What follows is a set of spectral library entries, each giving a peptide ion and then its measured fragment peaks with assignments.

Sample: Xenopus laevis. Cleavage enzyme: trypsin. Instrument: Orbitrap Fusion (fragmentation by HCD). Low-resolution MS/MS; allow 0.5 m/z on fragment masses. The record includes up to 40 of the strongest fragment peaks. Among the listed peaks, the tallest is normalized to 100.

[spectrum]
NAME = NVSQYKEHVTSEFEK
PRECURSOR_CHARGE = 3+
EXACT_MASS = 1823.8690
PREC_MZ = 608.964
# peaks
129.01 ... 36 (y1-H2O)
129.98 ... 20
146.99 ... 22 (y1)
169.15 ... 17
186.07 ... 100 (a2)
199.13 ... 15
214.02 ... 17 (b2)
216.07 ... 20
217.13 ... 13
221.03 ... 8
292.03 ... 9
423.20 ... 15 (y3)
441.90 ... 8
480.28 ... 10
496.17 ... 9
534.60 ... 10
538.06 ... 13 (y13+++)
551.90 ... 10
552.66 ... 15
574.52 ... 22
591.24 ... 22
600.38 ... 26
662.21 ... 10
681.92 ... 12
698.82 ... 21 (y11++)
740.23 ... 28 (y6)
742.44 ... 8
754.04 ... 14
779.97 ... 14
787.46 ... 9
797.43 ... 16 (y13-H2O++)
806.41 ... 89 (y13++)
807.28 ... 12
808.04 ... 8
812.09 ... 11
839.35 ... 15 (y7)
861.03 ... 9
976.41 ... 15 (y8)
991.38 ... 21
1105.45 ... 12 (y9)
Conf.: 99%

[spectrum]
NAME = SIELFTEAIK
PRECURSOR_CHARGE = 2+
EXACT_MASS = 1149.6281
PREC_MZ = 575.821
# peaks
129.16 ... 7 (y1-H2O)
130.11 ... 6
147.03 ... 14 (y1)
173.09 ... 100 (a2)
174.09 ... 10
183.10 ... 6 (b2-H2O)
201.05 ... 28 (b2)
211.15 ... 5
215.16 ... 6
217.07 ... 19
245.06 ... 11
260.17 ... 6 (y2)
302.12 ... 6 (a3)
330.08 ... 9 (b3)
331.24 ... 9 (y3)
449.09 ... 6
460.24 ... 7 (y4)
461.23 ... 4
509.63 ... 13
510.31 ... 7
518.82 ... 31
519.63 ... 7
561.25 ... 13 (y5)
691.32 ... 11 (b6)
692.32 ... 7
708.29 ... 18 (y6)
709.26 ... 9 (y6 isotope)
763.33 ... 5
791.37 ... 5
792.42 ... 29
793.40 ... 11
821.38 ... 13 (y7)
822.42 ... 9
932.34 ... 5 (y8-H2O)
939.43 ... 20
940.38 ... 11
941.44 ... 5
950.40 ... 30 (y8)
951.38 ... 31
1036.48 ... 9
Conf.: 99%